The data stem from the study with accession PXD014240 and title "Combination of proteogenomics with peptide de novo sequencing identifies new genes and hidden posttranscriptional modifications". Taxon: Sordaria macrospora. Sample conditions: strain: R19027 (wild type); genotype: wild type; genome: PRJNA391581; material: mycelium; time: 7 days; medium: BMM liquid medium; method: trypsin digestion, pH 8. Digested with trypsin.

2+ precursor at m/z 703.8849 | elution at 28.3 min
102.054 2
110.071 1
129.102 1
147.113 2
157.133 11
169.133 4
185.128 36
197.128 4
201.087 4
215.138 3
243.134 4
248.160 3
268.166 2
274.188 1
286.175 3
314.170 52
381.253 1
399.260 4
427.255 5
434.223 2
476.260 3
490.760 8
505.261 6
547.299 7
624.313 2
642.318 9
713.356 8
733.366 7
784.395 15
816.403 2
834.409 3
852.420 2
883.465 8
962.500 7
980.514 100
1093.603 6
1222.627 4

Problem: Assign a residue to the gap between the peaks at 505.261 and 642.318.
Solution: With a residue mass of 137.059, histidine (H) matches the gap of 137.057.

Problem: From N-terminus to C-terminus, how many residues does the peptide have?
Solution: Its length is 14 residues.

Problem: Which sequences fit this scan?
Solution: {"LAELPVAAHAGETK": "99%"}

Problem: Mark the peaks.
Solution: 102.054 is Imm-E, 110.071 is Imm-H, 129.102 is y1-H2O, 147.113 is y1, 157.133 is a2, 169.133 is int PV-CO, 185.128 is b2, 197.128 is int PV, 201.087 is int AE, 215.138 is int EL-CO, 243.134 is int EL, 248.160 is y2, 268.166 is int PVA, 286.175 is a3, 314.170 is b3, 399.260 is a4, 427.255 is b4, 434.223 is y4, 476.260 is int PVAAH, 490.760 is y10^2+, 505.261 is y5, 547.299 is y11^2+, 624.313 is y6-H2O, 642.318 is y6, 713.356 is y7, 784.395 is y8, 883.465 is y9, 962.500 is y10-H2O, 980.514 is y10, 1093.603 is y11

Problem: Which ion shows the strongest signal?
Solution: For m/z 980.514, the assignment is y10: the last 10 residues (PVAAHAGETK), charge 1+.

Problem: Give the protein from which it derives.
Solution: Amidohydrolase-related domain-containing protein (SMACR_05765, A0A8S8ZPP5), residues 278 to 291.